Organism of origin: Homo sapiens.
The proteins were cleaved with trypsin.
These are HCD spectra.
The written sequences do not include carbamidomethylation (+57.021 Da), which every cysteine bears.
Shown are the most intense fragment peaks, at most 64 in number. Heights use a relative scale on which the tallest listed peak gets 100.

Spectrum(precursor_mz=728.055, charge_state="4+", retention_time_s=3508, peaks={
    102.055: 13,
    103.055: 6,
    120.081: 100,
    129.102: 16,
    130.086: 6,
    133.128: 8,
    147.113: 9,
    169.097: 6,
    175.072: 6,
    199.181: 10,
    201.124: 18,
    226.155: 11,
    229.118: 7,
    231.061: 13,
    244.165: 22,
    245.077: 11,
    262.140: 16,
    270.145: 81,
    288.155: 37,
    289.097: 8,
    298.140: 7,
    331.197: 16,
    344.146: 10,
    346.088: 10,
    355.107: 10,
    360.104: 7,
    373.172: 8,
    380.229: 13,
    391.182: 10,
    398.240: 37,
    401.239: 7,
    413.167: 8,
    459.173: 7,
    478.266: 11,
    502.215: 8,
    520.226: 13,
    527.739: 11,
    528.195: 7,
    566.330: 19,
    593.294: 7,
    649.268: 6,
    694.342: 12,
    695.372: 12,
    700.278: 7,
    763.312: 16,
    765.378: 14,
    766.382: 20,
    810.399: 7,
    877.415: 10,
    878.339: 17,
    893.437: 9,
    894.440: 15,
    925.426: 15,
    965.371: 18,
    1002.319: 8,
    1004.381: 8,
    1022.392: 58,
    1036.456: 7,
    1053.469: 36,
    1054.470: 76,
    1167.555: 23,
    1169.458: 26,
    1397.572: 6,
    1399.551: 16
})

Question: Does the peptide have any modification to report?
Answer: No, nothing to report.

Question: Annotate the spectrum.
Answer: E immonium (102.055), F immonium (120.081), y1-H2O+ (129.102), y1-NH3+ (130.086), y1+ (147.113), internal-PA (169.097), internal-DI-CO (201.124), b2+ (226.155), internal-DI (229.118), internal-DD (231.061), internal-ED (245.077), y2+ (262.140), internal-PAT (270.145), internal-PAE (298.140), internal-DDI (344.146), internal-DDD (346.088), internal-EDD (360.104), y3-H2O+ (373.172), b4-H2O+ (380.229), y3+ (391.182), b4+ (398.240), internal-PAED (413.167), internal-DDDI (459.173), b5-NH3+ (478.266), y4-H2O+ (502.215), y4+ (520.226), b10++ (527.739), internal-PAEDD (528.195), b6+ (566.330), y5+ (649.268), b7+ (695.372), b13++ (700.278), y6+ (763.312), b8+ (810.399), y7+ (878.339), b9+ (925.426), y8+ (965.371), y9-H2O+ (1004.381), y9+ (1022.392), b10-H2O+ (1036.456), b10+ (1054.470), y10+ (1169.458), y12+ (1397.572), b13+ (1399.551)

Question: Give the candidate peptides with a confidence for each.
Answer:
- KPATPAEDDEDDDIDLFGSDNEEEDK: very strong

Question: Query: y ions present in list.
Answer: y1, y2, y3, y4, y5, y6, y7, y8, y9, y10 and y12.

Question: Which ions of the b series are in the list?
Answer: b2, b4, b6, b7, b8, b9, b10 and b13.

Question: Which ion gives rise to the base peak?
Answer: Assignment for m/z 120.081: F immonium, i.e. the immonium ion of phenylalanine.